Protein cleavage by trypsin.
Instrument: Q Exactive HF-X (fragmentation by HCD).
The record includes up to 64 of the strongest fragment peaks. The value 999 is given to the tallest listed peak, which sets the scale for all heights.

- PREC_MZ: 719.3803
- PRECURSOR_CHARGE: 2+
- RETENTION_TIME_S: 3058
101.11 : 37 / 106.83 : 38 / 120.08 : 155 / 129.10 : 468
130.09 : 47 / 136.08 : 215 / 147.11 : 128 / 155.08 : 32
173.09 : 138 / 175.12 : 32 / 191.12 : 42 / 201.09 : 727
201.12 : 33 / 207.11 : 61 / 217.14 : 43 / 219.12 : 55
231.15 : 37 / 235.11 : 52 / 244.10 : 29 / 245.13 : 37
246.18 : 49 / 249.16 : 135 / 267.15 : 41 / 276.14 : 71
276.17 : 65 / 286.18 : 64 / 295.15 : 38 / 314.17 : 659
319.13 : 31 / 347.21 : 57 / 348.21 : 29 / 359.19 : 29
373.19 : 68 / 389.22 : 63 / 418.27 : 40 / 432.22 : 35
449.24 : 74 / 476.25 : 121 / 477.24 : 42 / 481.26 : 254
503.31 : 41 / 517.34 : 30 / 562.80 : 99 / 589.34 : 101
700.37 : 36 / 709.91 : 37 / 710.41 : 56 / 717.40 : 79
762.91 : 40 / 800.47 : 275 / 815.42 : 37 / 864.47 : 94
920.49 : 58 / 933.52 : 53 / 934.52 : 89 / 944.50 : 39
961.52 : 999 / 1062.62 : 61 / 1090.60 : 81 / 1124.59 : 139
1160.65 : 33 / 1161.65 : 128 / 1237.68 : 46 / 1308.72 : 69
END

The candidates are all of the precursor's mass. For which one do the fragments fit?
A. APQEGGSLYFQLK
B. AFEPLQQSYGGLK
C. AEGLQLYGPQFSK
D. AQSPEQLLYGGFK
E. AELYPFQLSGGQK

Best fit: E

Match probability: 0.99
Ion assignments: 101.11 is immonium K, 120.08 is immonium F, 129.10 is y(1)-H2O, 130.09 is y(1)-NH3, 136.08 is immonium Y, 147.11 is y(1), 173.09 is a(2), 201.09 is b(2), 201.12 is int(LS), 217.14 is int(PF-CO), 245.13 is int(PF), 276.14 is int(FQ), 286.18 is a(3), 314.17 is b(3), 373.19 is int(PFQ), 389.22 is y(4), 449.24 is a(4), 476.25 is y(5), 477.24 is b(4), 481.26 is y(9) 2+, 562.80 is y(10) 2+, 589.34 is y(6), 700.37 is y(7)-NH3, 717.40 is y(7), 864.47 is y(8), 944.50 is b(8)-H2O, 961.52 is y(9), 1124.59 is y(10), 1237.68 is y(11)
Probably mixed in: KFAGVGDMIVATVK/2 at m/z 718.41, with 246.18 is y(2), 276.17 is b(2), 347.21 is b(3), 418.27 is y(4), 503.31 is b(5), 517.34 is y(5), 933.52 is y(9), 1160.65 is y(12)